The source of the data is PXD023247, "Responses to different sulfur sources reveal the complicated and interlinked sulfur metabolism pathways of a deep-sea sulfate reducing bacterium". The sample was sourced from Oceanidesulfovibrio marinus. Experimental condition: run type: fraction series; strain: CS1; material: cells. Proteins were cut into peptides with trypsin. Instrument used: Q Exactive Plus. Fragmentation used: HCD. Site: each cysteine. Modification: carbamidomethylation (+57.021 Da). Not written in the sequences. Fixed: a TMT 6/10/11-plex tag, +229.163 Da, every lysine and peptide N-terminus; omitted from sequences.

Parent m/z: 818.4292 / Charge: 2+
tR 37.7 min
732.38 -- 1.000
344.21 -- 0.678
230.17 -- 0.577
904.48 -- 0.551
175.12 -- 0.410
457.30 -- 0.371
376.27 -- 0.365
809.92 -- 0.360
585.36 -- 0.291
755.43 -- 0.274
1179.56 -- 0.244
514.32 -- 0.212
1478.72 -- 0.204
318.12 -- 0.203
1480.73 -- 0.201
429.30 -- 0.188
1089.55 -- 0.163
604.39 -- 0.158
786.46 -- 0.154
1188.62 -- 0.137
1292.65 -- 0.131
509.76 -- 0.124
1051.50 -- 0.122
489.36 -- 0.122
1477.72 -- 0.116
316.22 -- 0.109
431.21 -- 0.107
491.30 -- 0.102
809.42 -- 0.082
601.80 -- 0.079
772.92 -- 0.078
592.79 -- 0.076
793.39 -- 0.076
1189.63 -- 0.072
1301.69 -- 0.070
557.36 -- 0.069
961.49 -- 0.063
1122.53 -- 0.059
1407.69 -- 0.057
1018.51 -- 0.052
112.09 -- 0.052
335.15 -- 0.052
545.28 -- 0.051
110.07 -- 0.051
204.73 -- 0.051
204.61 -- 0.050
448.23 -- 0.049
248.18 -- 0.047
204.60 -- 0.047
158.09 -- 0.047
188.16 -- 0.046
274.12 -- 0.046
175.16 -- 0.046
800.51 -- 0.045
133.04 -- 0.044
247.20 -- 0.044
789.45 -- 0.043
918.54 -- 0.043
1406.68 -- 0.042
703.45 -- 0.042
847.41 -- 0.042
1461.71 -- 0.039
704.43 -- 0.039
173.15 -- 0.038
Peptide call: NLGAFGDGGAVLCR, 99%
Error: +2.2 ppm | Backbone bonds with an ion: 12 of 13 | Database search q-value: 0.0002 | Measured neutral mass: 1634.844 Da | Order not fixed by the main ion series: F5-G6
Peak assignments: 732.38 (y7) | 344.21 (b1) | 230.17 (whole tag) | 904.48 (b7) | 175.12 (y1) | 457.30 (b2) | 809.92 (parent-NH3++) | 585.36 (b4) | 1179.56 (y12) | 514.32 (b3) | 318.12 (y2-NH3) | 429.30 (a2) | 1089.55 (b10) | 1188.62 (b11) | 1292.65 (y13) | 1051.50 (y10) | 316.22 (a1) | 431.21 (y3-NH3) | 809.42 (parent-H2O++) | 1301.69 (b12) | 557.36 (a4) | 961.49 (b8) | 1122.53 (y11) | 1018.51 (b9) | 112.09 (Imm-R-NH3) | 335.15 (y2) | 448.23 (y3) | 158.09 (y1-NH3) | 274.12 (internal-LC) | 133.04 (Imm-C(cam)) | 789.45 (b6) | 847.41 (y8)